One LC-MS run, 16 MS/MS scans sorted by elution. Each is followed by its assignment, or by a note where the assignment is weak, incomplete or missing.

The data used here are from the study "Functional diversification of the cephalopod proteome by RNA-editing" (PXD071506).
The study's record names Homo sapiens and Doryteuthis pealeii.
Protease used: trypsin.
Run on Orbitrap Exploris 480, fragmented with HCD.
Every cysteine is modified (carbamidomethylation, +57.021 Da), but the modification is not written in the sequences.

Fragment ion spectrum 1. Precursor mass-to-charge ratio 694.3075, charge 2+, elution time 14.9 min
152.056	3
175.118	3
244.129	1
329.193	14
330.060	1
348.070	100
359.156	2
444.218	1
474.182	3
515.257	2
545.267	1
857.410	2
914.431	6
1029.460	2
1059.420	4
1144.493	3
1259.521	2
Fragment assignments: y1 (175.118); b2 (244.129); y3 (329.193); b3 (359.156); y4 (444.218); b4 (474.182); y5 (545.267); y8 (857.410); y9 (914.431); y10 (1029.460); b10 (1059.420); y11 (1144.493); y12 (1259.521)
Best candidate: KDDDGPTNTN[Deamidated]GPR [0.99]
Order taken from the database: P6-N8, G11-P12

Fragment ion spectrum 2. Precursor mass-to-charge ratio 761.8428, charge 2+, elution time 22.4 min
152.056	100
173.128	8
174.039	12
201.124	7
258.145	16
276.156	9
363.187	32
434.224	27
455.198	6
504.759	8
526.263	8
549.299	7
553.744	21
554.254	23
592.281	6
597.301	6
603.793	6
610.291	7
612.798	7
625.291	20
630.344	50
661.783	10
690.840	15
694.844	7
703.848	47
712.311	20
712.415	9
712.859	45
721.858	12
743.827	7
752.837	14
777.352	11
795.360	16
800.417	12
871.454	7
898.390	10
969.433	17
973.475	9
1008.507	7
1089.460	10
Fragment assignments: a2 (173.128); b2 (201.124); y2-H2O (258.145); y2 (276.156); y3 (363.187); y4 (434.224); y10-H3PO4²⁺ (504.759); a5 (526.263); y10²⁺ (553.744); b5 (554.254); a6 (597.301); y12-H3PO4²⁺ (612.798); b6 (625.291); y6 (630.344); y12²⁺ (661.783); y13²⁺ (712.311); p-H3PO4²⁺ (712.859); p-H2O²⁺ (752.837); b8-H3PO4 (795.360); y8-H3PO4 (800.417); y9-H3PO4 (871.454); y8 (898.390); y9 (969.433); y10-H3PO4 (1008.507); b10 (1089.460)
Best candidate: VTSEHATS[Phospho]PVASEK [0.90] or VTSEHAT[Phospho]SPVASEK [0.05]
Order taken from the database: S3-E4, T7-S8, P9-V10, E13-K14

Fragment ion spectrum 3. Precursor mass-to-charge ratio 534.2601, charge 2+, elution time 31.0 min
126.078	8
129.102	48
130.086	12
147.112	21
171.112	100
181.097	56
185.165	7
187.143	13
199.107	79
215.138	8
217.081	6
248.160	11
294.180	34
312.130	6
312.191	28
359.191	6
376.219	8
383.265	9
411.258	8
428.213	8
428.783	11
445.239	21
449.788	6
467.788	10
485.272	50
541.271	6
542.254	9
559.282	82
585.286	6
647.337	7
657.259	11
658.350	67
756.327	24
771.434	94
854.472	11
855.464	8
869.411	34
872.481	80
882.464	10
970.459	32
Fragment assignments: y1-H2O (129.102); y1-NH3 (130.086); y1 (147.112); a2 (171.112); b2-H2O (181.097); TL-CO internal (187.143); b2 (199.107); TL internal (215.138); y2 (248.160); b3-H2O (294.180); b3 (312.191); y3-NH3 (359.191); y3 (376.219); a4 (383.265); b4 (411.258); y4-H3PO4 (445.239); p-H3PO4²⁺ (485.272); y5-H3PO4 (559.282); y5 (657.259); y6-H3PO4 (658.350); y6 (756.327); y7-H3PO4 (771.434); y7 (869.411); y8-H3PO4 (872.481); y8 (970.459)
Best candidate: PTLVNS[Phospho]QTK [0.99]
Order taken from the database: N5-S6

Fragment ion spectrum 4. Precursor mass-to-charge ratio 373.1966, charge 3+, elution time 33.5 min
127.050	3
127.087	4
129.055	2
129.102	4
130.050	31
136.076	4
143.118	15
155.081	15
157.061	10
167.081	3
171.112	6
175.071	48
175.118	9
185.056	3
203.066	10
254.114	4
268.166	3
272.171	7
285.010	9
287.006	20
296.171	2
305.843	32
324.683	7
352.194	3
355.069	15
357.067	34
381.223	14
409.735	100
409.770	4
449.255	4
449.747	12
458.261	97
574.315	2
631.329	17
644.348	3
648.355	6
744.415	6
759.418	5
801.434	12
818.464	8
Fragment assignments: PG-CO internal (127.087); Imm-Y (136.076); GL-CO internal (143.118); PG internal (155.081); GL internal (171.112); a2 (175.071); y1 (175.118); b2-H2O (185.056); b2 (203.066); PGL internal (268.166); y2 (272.171); y4²⁺ (296.171); y8³⁺ (305.843); y5²⁺ (324.683); y6²⁺ (381.223); y7²⁺ (409.735); y8-NH3²⁺ (449.747); y8²⁺ (458.261); y4-NH3 (574.315); y5-NH3 (631.329); PGLGYR internal (644.348); y5 (648.355); y6-NH3 (744.415); y7-NH3 (801.434); y7 (818.464)
Best candidate: DSPGLGYRPR [0.99]
Order taken from the database: D1-S2, Y7-R8

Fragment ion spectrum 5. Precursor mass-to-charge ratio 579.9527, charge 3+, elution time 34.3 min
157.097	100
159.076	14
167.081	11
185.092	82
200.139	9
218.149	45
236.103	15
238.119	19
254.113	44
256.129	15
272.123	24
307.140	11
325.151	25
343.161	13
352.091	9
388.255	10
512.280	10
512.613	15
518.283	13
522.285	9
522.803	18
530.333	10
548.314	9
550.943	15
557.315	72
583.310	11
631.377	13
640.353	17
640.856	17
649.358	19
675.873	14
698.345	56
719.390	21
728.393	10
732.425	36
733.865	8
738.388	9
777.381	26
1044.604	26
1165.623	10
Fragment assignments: a2 (157.097); SA internal (159.076); b2-H2O (167.081); b2 (185.092); y2-H2O (200.139); y2 (218.149); PSA-H2O internal (238.119); b3-H2O (254.113); PSA internal (256.129); b3 (272.123); b4-H2O (325.151); b4 (343.161); PSS[Phospho] internal (352.091); y4 (388.255); y11²⁺ (522.803); y6 (530.333); y17³⁺ (550.943); y12-H3PO4²⁺ (557.315); y7 (631.377); y14-H3PO4²⁺ (649.358); y14²⁺ (698.345); y16-H3PO4²⁺ (728.393); y8 (732.425); y15²⁺ (733.865); y16²⁺ (777.381); y11 (1044.604)
Best candidate: SPSAPSS[Phospho]PSKTTAAGIAK [0.98]
Order taken from the database: P5-S7, P8-K10, G15-I16, A17-K18

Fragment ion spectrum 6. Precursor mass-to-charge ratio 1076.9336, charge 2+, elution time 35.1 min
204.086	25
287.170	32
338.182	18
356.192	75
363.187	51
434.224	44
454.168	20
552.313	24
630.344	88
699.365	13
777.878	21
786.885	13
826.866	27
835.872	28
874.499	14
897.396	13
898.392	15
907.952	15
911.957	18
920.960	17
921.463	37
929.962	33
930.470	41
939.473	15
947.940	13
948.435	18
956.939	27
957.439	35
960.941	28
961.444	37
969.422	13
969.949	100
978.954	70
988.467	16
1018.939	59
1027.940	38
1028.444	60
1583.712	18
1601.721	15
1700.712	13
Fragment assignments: b3 (287.170); b4-H3PO4 (356.192); y3 (363.187); y4 (434.224); b4 (454.168); b6-H3PO4 (552.313); y6 (630.344); y7-H3PO4 (699.365); y8 (898.392); y9 (969.422); p-H3PO4²⁺ (1027.940); p-H3PO4²⁺ iso1 (1028.444); y15-H3PO4 (1601.721)
Best candidate: SAKS[Phospho]PVTS[Phospho]EHATS[Phospho]PVASEK [0.70] or SAKS[Phospho]PVT[Phospho]SEHATS[Phospho]PVASEK [0.20]

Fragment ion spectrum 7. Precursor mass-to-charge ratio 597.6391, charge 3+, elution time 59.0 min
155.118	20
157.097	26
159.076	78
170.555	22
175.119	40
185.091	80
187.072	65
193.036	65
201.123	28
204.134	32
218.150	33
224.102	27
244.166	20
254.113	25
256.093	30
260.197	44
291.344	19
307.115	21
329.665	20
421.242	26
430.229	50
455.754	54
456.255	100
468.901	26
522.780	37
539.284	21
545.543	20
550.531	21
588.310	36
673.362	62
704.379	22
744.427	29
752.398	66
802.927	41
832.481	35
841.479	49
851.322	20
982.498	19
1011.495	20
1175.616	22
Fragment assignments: a2 (159.076); b2 (187.072); y2 (260.197); y10²⁺ (588.310); y12²⁺ (673.362); y6 (704.379); y14²⁺ (752.398); y15²⁺ (802.927); y7 (832.481); y10 (1175.616)
Best candidate: ADTGTGLDEVKEESVLK [0.90]
Order taken from the database: A1-D2, G4-T5, G6-L7, D8-V10, E12-V15, L16-K17

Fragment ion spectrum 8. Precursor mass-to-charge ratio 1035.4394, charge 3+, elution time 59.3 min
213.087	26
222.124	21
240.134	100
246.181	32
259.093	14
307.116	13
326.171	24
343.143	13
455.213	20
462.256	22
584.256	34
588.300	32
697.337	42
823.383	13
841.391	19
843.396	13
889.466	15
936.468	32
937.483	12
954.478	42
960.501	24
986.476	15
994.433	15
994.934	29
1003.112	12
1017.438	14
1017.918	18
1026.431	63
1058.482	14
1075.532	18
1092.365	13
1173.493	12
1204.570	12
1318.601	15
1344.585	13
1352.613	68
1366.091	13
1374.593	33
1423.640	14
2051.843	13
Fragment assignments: PD internal (213.087); b2-H2O (240.134); y2 (246.181); EE internal (259.093); PDL internal (326.171); PMN internal (343.143); PDLE internal (455.213); y4 (462.256); PDLEE internal (584.256); PDLEEL internal (697.337); b7-H2O (823.383); b7 (841.391); y8-H3PO4 (889.466); b8-H2O (936.468); b8 (954.478); y9-H3PO4 (960.501); y18-H3PO4²⁺ (1026.431); y9 (1058.482); y10-H3PO4 (1075.532); y10 (1173.493); y11-H3PO4 (1204.570); y12-H3PO4 (1318.601); y24-H3PO4²⁺ (1374.593); y18-H3PO4 (2051.843)
Best candidate: EKPDLEELPMNM[Oxidation]EDNEDAES[Phospho]TKSEVK via the M+1 peak [0.45] or EKPDLEELPM[Oxidation]NMEDNEDAES[Phospho]TKSEVK via the M+1 peak [0.25] or EKPDLEELPM[Oxidation]NMEDNEDAEST[Phospho]KSEVK via the M+1 peak [0.15]

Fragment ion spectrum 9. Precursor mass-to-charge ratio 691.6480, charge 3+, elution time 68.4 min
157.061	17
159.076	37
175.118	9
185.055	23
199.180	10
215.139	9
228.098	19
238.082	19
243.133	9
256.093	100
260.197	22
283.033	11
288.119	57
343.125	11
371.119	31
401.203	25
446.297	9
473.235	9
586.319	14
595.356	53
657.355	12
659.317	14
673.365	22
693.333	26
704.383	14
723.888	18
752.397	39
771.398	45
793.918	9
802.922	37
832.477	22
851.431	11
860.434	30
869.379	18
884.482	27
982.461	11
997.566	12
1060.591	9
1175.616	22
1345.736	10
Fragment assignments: TG internal (159.076); b2-H3PO4 (185.055); y4-NH3²⁺ (215.139); b3-H3PO4 (256.093); y2 (260.197); b2 (283.033); ADT internal (288.119); b4-H3PO4 (371.119); y4 (446.297); y12²⁺ (673.365); y6 (704.383); y13²⁺ (723.888); y14²⁺ (752.397); y15-H2O²⁺ (793.918); y15²⁺ (802.922); y7 (832.477); y16-H2O²⁺ (851.431); y16²⁺ (860.434); y9 (1060.591); y10 (1175.616)
Best candidate: S[Phospho]DADTGTGLDEVKEESVLK [0.99]
Order taken from the database: S1-D2, G8-L9, E11-V12, S16-V17, L18-K19

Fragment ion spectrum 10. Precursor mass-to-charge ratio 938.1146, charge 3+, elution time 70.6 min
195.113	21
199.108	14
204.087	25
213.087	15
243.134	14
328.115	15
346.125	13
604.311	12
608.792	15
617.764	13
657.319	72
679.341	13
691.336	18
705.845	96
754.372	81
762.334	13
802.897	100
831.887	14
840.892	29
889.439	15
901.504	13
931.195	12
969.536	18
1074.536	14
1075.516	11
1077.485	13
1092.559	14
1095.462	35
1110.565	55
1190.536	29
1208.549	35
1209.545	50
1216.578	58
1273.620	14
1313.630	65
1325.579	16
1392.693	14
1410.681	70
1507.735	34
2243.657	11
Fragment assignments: PP internal (195.113); PT internal (199.108); EL internal (243.134); y12²⁺ (608.792); y13²⁺ (657.319); y7 (691.336); y14²⁺ (705.845); y15²⁺ (754.372); y16²⁺ (802.897); b9 (1095.462); b10-H3PO4 (1110.565); b10-H2O (1190.536); b10 (1208.549); b10 iso1 (1209.545); y12 (1216.578); y13 (1313.630); y14 (1410.681); y15 (1507.735)
Best candidate: KTLS[Phospho]PTEEELPPPPPELADSNQGGTK [0.70] or KT[Phospho]LSPTEEELPPPPPELADSNQGGTK [0.10] or KTLSPT[Phospho]EEELPPPPPELADSNQGGTK [0.10]

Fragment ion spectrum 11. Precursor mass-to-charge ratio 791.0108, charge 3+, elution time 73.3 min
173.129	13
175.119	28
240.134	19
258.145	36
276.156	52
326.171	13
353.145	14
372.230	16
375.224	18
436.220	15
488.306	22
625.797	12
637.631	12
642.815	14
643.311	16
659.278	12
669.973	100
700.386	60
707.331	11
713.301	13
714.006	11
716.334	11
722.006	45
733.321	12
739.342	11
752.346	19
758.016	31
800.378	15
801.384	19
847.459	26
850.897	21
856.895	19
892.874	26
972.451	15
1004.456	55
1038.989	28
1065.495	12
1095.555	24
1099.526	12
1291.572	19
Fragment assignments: y2-H2O (258.145); y2 (276.156); PDI internal (326.171); y3 (375.224); y4 (488.306); y11²⁺ (642.815); y11²⁺ iso1 (643.311); y6 (700.386); y12²⁺ (707.331); b12-H3PO4²⁺ (713.301); p-H3PO4³⁺ (758.016); y13²⁺ (800.378); y7 (847.459); y14²⁺ (850.897); b15-H3PO4²⁺ (892.874); y16²⁺ (972.451); y9 (1099.526)
Best candidate: CS[Phospho]VDKTWEGQDHFPDIVEK via the M+1 peak [0.98]
Order taken from the database: C1-V3, D4-K5, G9-Q10, D11-H12, P14-D15, E18-K19

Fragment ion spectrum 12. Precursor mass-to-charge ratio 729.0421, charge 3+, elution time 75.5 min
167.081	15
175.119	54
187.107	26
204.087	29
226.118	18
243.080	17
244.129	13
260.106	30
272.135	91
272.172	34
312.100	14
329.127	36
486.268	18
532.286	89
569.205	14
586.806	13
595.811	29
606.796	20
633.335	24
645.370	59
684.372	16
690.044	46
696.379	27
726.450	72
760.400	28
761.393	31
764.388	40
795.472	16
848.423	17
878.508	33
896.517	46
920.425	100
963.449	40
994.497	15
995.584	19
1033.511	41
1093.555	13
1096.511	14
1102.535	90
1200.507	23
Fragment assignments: y1 (175.119); b2 (272.135); b4 (486.268); b10-H2O²⁺ (586.806); b10²⁺ (595.811); b5 (633.335); y6 (726.450); b6 (761.393); y7-H3PO4 (795.472); b7 (848.423); y8-H3PO4 (896.517); b8 (963.449); y8 (994.497); y9-H3PO4 (995.584); y9 (1093.555)
Best candidate: RDTLFQSDKVTS[Phospho]PVLLER via the M+1 peak [0.98]
Order taken from the database: R1-D2, T3-L4, T11-S12, P13-E17

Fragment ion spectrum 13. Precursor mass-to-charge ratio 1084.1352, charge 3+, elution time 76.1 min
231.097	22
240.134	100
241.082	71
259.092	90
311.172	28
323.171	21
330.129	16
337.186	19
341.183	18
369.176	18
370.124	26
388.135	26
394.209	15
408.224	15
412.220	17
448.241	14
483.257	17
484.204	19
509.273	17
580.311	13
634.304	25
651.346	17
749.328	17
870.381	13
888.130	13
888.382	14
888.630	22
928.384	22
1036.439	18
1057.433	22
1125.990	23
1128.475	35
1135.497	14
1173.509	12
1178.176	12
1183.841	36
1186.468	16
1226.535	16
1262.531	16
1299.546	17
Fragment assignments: b8-H2O (870.381); b8 (888.382); b22-NH3²⁺ (1036.439)
Best candidate: MNESLEPSSSSGSNGKGPAVGDAPAPQPSSCSC via the M+1 peak [0.25]

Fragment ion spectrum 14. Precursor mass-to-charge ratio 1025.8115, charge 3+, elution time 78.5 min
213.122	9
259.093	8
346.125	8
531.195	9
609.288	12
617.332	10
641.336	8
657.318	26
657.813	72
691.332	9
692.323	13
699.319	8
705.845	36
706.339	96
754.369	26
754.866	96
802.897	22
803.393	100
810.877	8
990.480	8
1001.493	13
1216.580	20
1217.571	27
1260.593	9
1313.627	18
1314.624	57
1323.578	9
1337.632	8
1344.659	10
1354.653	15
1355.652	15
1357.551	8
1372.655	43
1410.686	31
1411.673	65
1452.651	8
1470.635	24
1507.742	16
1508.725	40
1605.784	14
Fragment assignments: y13²⁺ (657.318); y7 (691.332); PTEEEL internal (699.319); y14²⁺ (705.845); y15²⁺ (754.369); y15²⁺ iso1 (754.866); y16²⁺ (802.897); y16²⁺ iso1 (803.393); y10 (990.480); b9-H3PO4 (1001.493); y12 (1216.580); y13 (1313.627); y13 iso1 (1314.624); b11 (1357.551); b12-H3PO4 (1372.655); y14 (1410.686); b12 (1470.635); y15 (1507.742)
Best candidate: FDKTLS[Phospho]PTEEELPPPPPELADSNQGGTK via the M+1 peak [0.70] or FDKT[Phospho]LSPTEEELPPPPPELADSNQGGTK via the M+1 peak [0.15]

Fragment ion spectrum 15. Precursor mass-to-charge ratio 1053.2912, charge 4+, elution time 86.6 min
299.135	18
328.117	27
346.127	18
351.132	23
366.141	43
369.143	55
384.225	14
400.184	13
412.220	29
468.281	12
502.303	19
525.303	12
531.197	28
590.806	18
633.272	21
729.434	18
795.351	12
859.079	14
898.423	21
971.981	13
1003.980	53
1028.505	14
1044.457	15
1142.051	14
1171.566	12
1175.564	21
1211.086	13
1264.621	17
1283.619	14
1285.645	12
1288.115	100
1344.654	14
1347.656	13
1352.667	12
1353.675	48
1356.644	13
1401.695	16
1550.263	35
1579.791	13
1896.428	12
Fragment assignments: nothing assigned
Best candidate: no peptide assigned

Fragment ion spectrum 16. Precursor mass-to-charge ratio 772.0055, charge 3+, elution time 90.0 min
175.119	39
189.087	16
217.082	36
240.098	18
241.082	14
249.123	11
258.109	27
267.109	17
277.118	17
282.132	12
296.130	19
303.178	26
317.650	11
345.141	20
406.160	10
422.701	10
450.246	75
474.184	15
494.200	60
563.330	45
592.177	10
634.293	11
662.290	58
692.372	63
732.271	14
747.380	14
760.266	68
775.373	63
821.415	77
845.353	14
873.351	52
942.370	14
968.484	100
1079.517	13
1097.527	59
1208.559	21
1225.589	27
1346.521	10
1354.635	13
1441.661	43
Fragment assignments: y1 (175.119); b6-H3PO4 (662.290); a6 (732.271); b6 (760.266); b7-H3PO4 (775.373); a7 (845.353); b7 (873.351); y12-H3PO4 (968.484); y15 (1441.661)
Best candidate: S[Phospho]LLQS[Phospho]ALDFLAGPGS[Phospho]LGGASGR [0.20] or S[Phospho]LLQS[Phospho]ALDFLAGPGSLGGAS[Phospho]GR [0.05]